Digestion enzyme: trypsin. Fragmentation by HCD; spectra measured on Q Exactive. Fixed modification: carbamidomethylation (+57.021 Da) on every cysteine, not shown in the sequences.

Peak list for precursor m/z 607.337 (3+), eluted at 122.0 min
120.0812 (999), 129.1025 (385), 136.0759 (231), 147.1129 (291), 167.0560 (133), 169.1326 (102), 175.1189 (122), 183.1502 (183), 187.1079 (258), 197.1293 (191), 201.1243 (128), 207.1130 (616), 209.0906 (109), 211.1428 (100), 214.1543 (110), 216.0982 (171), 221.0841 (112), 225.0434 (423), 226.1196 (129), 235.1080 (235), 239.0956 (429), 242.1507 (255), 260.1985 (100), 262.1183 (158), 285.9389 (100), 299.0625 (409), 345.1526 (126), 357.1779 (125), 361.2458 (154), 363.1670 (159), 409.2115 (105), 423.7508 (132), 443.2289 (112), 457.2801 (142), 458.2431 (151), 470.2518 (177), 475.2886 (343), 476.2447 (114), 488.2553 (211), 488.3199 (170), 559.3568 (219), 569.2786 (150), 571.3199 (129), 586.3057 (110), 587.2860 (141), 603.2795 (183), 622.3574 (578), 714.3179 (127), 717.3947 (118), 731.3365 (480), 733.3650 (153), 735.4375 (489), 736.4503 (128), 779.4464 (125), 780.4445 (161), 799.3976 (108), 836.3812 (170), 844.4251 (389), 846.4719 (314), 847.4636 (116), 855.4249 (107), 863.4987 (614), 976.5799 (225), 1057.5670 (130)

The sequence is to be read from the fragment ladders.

The precursor ion at m/z 607.337 carries charge 3+, so its neutral mass is 1818.989 Da.

Stepping through the y ions from the C-terminus, beginning from water plus a proton (19.018):
y1 147.1129: +128.0951 = K
y2 260.1985: +113.0856 = L/I
y3 361.2458: +101.0473 = T
y4 475.2886: +114.0428 = N
y5 622.3574: +147.0688 = F
y6 735.4375: +113.0801 = L/I
y7 863.4987: +128.0612 = Q
y8 976.5799: +113.0812 = L/I
Last y -> MH+ (whole peptide): 843.42 = an unread stretch

With a proton (1.007) as the starting point, the b ladder from the N-terminus reads:
b ion 488.2553: +487.2480 = an unread stretch
b ion 603.2795: +115.0242 = D
b ion 731.3365: +128.0570 = Q
b ion 844.4251: +113.0886 = L/I

Together the steps give (487.2480 Da)DQLLQLFNTLK, with each open stretch written as its mass. I and L are not distinguished.

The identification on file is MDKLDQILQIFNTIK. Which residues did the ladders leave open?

MDKL weighs 487.246, for the gap of 487.2480.
Total: 1818.991 Da calculated, 1818.989 Da from the precursor.

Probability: 0.99
Fragment ions: imm(F) = 120.0812 | y1-H2O+ = 129.1025 | y1+ = 147.1129 | QI-CO internal = 214.1543 | NT internal = 216.0982 | QI internal = 242.1507 | y2+ = 260.1985 | FN internal = 262.1183 | LDQ internal = 357.1779 | y3+ = 361.2458 | FNT internal = 363.1670 | y4-H2O+ = 457.2801 | y4+ = 475.2886 | b4+ = 488.2553 | b5+ = 603.2795 | y5+ = 622.3574 | b6-NH3+ = 714.3179 | b6+ = 731.3365 | y6+ = 735.4375 | b7+ = 844.4251 | y7-NH3+ = 846.4719 | y7+ = 863.4987 | y8+ = 976.5799